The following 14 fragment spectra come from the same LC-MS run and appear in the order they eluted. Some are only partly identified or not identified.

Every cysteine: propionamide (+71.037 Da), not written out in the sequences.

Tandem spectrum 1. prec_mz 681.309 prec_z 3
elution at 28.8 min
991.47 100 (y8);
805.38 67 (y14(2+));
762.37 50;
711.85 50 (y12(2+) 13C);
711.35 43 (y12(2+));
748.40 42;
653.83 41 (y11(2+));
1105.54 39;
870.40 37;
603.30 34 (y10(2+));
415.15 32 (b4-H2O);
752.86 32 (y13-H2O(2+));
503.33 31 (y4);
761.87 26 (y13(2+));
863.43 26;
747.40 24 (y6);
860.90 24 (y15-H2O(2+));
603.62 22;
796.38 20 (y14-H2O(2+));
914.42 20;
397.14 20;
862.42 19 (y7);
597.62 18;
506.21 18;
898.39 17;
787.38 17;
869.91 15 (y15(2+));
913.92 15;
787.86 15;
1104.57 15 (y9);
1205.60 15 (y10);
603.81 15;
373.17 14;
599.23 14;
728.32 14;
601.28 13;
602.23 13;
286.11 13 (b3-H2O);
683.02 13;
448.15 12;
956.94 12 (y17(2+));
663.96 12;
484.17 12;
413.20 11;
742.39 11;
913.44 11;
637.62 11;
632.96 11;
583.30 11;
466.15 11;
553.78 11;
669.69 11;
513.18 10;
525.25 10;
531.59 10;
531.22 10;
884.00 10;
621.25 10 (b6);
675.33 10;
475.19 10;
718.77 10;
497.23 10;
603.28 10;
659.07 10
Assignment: ESSESTN[Deamidated]TTIEDEDTKVR
Estimated confidence: 99%

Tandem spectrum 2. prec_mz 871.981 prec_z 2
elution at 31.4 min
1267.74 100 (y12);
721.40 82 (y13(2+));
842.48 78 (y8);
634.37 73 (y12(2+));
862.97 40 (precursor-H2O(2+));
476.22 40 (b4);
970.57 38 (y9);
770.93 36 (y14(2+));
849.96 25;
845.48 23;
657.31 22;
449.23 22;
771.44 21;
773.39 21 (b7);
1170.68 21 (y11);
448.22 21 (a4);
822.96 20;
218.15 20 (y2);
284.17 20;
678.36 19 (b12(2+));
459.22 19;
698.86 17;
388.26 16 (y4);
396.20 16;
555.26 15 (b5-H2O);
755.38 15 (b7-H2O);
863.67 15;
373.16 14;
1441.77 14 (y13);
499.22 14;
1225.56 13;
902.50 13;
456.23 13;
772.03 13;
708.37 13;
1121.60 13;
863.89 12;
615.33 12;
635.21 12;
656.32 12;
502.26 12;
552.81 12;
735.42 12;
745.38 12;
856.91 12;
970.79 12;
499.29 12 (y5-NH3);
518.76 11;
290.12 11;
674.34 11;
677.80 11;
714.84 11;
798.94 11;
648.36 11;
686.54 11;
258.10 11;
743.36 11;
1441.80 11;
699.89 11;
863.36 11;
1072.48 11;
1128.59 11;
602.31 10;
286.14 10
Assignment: TTVCPTVKPQTQGLAK
Estimated confidence: 99%

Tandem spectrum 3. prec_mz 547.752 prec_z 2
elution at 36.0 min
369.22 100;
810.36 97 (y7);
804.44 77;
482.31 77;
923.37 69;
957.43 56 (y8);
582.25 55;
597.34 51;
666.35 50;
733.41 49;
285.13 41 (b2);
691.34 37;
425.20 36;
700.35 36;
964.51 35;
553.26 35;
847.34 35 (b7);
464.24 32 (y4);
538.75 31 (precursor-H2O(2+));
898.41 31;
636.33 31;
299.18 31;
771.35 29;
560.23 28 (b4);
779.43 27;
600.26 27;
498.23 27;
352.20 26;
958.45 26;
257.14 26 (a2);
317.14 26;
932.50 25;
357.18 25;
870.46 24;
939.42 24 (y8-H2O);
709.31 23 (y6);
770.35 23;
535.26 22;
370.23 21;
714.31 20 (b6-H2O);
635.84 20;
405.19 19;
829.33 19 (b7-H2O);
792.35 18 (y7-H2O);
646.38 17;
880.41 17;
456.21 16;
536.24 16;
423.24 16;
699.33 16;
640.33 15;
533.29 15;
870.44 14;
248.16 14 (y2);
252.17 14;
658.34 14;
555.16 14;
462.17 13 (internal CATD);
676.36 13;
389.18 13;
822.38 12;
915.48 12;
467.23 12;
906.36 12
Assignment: HFTCATDTK
Estimated confidence: 99%

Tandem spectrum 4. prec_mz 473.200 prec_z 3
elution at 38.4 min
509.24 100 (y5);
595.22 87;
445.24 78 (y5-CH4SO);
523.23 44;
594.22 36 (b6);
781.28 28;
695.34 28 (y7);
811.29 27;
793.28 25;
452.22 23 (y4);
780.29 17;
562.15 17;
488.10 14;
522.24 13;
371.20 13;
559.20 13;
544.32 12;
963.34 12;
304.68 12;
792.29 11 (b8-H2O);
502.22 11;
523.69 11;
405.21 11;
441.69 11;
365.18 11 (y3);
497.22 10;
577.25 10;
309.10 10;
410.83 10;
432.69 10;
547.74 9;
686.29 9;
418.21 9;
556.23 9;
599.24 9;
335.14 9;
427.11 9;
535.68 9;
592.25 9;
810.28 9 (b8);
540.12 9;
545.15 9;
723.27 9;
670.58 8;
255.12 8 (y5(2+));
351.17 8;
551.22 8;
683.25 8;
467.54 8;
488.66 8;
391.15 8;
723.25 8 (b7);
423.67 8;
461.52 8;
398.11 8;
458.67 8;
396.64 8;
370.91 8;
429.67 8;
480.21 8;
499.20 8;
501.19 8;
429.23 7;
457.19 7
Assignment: GILAADESVGSM[Oxidation]AK and an iron(III) ion in place of three protons (+52.911 Da), position not fixed by the fragments
Estimated confidence: 40%
Other possibilities: other 60%

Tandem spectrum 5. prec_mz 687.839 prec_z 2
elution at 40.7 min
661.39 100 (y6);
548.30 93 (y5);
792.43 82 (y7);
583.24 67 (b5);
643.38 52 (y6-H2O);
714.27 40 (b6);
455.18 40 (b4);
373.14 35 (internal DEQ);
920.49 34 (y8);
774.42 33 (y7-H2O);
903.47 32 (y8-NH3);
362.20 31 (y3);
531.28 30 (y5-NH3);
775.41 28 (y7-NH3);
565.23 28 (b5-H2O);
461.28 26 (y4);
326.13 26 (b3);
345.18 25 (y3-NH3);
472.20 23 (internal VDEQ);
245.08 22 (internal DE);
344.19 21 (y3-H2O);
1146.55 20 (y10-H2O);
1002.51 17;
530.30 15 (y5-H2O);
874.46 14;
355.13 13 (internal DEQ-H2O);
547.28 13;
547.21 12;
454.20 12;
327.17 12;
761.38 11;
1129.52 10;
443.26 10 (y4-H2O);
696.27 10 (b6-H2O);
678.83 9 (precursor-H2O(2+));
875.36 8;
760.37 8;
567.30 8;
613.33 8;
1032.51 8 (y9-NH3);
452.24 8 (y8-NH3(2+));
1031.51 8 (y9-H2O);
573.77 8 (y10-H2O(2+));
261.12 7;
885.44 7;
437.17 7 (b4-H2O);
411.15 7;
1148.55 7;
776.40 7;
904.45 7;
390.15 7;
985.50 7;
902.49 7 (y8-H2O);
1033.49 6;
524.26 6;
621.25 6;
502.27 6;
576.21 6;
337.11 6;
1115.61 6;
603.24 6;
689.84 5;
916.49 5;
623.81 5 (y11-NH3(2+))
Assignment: [Glu->pyro-Glu]-EVDEQMLSVQSK
Estimated confidence: 75%
Other possibilities: other 25%

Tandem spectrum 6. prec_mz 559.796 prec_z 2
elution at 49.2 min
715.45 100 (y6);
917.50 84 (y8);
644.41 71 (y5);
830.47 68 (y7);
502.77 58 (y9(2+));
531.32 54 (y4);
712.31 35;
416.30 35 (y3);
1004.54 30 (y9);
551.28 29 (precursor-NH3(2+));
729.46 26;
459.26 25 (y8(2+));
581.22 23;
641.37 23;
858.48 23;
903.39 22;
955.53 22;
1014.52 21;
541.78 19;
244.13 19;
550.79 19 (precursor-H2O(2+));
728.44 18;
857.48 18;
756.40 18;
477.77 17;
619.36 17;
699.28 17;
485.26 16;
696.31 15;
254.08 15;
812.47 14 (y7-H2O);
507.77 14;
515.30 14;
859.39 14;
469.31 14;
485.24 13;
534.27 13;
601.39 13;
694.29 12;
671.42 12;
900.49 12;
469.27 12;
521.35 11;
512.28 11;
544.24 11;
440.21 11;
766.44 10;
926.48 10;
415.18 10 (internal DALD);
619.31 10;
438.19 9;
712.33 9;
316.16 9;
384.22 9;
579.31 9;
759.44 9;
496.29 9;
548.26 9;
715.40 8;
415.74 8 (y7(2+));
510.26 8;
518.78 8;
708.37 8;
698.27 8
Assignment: NSSDALDKIR
Estimated confidence: 99%

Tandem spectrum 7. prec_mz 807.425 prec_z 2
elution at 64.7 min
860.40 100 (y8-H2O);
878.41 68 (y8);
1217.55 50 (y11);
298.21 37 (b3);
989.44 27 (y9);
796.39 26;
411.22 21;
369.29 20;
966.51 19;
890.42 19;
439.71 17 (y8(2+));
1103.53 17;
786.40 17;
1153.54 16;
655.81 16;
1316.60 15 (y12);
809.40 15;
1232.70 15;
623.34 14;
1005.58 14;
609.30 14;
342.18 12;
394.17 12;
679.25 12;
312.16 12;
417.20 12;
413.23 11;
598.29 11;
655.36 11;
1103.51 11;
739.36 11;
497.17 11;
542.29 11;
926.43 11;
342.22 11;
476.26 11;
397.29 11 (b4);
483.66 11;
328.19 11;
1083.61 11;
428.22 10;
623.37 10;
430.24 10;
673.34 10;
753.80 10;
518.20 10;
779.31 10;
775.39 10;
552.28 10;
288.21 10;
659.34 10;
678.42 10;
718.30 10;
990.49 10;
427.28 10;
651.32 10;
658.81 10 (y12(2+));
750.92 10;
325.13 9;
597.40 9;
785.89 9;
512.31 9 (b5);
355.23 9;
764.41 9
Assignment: AILVDLE[Dehydrated]P[Oxidation]GTMDSVR
Estimated confidence: 25%
Other possibilities: AILVDLE[Dehydrated]PGTM[Oxidation]DSVR 5%; other 70%

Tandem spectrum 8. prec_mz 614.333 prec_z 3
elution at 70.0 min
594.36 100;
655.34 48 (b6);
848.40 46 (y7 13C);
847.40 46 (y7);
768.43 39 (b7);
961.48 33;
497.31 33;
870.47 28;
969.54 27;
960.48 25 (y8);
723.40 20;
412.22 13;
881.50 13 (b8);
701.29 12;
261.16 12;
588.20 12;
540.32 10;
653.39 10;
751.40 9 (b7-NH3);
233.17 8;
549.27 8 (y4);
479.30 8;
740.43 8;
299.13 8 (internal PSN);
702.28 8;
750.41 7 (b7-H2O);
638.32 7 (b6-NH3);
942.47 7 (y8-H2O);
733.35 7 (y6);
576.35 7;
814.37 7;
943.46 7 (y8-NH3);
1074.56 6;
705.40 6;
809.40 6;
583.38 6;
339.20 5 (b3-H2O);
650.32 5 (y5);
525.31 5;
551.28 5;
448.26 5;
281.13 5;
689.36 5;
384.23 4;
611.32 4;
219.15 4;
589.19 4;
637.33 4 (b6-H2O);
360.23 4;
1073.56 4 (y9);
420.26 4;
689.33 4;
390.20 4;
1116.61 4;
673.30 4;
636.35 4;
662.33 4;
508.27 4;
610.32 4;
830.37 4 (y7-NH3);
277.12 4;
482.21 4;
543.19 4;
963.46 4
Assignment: DLKPSNLLLNT[Dehydrated]TCDLK
Estimated confidence: 30%
Other possibilities: DLKPSNLLINT[Dehydrated]TCDLK 5%; other 65%

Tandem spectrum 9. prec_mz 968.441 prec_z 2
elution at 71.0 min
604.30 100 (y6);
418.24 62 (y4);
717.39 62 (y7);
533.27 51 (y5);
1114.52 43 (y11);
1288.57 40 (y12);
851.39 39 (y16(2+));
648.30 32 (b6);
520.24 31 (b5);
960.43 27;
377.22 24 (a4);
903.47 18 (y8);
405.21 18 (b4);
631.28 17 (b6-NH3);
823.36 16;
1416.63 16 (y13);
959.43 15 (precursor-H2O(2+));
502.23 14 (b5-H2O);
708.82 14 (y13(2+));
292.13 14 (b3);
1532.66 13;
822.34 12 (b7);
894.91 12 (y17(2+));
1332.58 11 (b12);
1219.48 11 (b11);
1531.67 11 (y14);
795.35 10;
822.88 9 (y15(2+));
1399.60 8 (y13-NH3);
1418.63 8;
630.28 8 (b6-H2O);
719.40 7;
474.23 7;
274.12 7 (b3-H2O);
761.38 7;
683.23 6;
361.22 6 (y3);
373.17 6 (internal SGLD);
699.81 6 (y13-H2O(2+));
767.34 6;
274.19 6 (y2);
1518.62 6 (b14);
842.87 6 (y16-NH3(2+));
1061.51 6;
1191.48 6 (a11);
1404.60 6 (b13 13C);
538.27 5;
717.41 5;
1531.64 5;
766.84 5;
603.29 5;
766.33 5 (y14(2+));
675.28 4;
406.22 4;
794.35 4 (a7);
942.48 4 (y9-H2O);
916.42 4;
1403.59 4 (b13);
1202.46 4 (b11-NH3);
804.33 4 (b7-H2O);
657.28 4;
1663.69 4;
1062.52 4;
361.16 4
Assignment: FSGLDQCD[Dehydrated]GGWLADGSVR
Estimated confidence: 70%
Other possibilities: other 30%

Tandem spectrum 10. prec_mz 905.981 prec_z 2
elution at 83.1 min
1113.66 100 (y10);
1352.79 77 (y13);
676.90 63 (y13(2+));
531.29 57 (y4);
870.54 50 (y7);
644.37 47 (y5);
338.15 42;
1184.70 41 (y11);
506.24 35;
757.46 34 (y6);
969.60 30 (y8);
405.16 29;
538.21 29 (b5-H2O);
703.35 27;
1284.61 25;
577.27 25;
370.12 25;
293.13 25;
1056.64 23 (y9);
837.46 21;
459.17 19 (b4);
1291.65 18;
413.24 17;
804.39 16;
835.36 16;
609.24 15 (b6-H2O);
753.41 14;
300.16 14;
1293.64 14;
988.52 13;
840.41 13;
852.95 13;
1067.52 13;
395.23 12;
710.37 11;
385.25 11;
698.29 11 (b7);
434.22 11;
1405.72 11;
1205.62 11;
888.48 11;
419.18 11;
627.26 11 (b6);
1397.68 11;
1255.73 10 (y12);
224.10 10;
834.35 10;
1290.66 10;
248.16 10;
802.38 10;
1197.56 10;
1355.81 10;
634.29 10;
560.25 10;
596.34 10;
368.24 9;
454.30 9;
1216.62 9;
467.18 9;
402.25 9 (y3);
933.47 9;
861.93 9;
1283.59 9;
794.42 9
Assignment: [Formyl]-ACANPAAGSVILLENLR
Estimated confidence: 85%
Other possibilities: other 15%

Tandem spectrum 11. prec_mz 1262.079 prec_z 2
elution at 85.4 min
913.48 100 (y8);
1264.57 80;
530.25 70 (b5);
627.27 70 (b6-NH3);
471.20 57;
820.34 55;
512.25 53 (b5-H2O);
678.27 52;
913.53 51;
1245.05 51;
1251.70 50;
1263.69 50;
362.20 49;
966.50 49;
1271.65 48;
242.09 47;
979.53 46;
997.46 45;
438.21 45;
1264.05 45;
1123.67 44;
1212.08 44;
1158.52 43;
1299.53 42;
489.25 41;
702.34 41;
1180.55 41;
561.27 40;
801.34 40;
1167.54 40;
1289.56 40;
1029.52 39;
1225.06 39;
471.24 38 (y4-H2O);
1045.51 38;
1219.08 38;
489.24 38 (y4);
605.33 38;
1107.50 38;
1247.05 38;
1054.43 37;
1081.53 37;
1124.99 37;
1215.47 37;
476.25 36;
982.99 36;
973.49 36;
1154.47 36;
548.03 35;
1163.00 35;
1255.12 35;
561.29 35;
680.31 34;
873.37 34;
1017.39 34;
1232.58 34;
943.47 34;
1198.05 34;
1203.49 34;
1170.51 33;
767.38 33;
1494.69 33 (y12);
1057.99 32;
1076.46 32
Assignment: TNTNVNCPIECFMPLDVQADR isolated at M+1
Estimated confidence: 30%
Other possibilities: TNTNVN[Deamidated]CPIECFMPLDVQADR 10%; other 60%

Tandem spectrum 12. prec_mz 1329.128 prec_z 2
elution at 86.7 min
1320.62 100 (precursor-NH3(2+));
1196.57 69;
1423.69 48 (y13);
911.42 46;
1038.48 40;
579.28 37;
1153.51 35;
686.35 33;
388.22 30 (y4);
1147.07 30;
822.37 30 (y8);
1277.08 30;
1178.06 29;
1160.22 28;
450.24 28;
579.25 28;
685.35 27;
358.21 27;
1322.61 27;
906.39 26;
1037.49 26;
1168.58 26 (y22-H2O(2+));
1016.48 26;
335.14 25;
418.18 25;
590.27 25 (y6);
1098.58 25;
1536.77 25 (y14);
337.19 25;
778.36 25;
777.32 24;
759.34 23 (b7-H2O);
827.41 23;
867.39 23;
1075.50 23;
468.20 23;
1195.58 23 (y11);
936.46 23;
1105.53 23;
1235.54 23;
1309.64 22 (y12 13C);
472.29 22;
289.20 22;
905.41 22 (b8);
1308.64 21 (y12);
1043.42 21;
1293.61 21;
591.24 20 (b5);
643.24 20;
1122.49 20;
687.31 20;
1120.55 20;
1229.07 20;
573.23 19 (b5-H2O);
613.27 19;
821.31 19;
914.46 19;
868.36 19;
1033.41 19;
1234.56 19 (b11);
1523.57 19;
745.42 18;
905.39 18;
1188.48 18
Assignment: CELSSSVQTDIN[Deamidated]LPYLTMDSSGPK
Estimated confidence: 35%
Other possibilities: other 65%

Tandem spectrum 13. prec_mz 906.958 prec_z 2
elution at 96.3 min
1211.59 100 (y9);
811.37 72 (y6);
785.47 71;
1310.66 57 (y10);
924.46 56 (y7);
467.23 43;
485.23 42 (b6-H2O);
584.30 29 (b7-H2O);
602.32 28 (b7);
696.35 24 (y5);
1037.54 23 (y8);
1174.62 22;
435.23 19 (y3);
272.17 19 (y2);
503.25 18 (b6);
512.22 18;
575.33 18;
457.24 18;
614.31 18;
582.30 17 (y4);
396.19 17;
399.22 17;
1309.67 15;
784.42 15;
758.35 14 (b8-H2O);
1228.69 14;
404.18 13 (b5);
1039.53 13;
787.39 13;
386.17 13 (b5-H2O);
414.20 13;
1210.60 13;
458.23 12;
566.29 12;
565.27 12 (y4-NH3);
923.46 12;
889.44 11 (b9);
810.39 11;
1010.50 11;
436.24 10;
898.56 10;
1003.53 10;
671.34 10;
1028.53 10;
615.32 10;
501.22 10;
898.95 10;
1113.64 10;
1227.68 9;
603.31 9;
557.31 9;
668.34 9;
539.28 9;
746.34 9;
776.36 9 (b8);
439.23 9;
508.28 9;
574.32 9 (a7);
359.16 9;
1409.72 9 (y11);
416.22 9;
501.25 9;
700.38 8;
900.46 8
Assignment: SGTASVVCLLN[Deamidated]NFYPR
Estimated confidence: 90%
Other possibilities: SGTASVVCLLNN[Deamidated]FYPR 5%

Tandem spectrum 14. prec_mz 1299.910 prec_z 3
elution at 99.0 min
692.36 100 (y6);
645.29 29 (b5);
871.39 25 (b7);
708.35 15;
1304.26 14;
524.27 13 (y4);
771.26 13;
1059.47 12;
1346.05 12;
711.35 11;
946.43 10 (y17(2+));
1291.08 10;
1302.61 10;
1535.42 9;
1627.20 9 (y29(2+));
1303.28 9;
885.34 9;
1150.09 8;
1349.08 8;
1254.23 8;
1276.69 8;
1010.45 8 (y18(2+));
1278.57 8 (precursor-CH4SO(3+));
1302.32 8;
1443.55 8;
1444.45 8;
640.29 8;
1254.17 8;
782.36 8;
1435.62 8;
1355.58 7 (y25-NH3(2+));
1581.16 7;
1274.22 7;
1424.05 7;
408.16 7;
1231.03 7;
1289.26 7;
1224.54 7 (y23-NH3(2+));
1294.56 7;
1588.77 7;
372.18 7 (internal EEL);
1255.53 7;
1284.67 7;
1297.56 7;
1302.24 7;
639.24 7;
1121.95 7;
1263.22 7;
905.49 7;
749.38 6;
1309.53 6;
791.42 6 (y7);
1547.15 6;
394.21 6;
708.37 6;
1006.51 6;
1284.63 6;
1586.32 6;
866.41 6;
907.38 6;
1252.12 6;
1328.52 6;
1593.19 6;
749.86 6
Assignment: CVEELPEWNFDGSSTLQSEGSN[Deamidated]SDM[Oxidation]YLVPAAMFR
Estimated confidence: 20%
Other possibilities: CVEELPEWN[Deamidated]FDGSSTLQSEGSNSDM[Oxidation]YLVPAAMFR 10%; CVEELPEWNFDGSSTLQSEGSNSDM[Oxidation]YLVPAAMFR isolated at M+1 10%; other 60%

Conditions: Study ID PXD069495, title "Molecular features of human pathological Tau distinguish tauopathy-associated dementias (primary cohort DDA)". The analysed material came from Homo sapiens. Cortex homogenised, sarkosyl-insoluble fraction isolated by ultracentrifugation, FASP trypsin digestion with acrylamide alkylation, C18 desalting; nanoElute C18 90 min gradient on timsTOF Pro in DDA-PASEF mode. Recorded for this sample: material: cerebral cortex; clinical group: Alzheimer disease; extract: sarkosyl-insoluble fraction. The digestion used trypsin. The mass spectrometer was timsTOF Pro.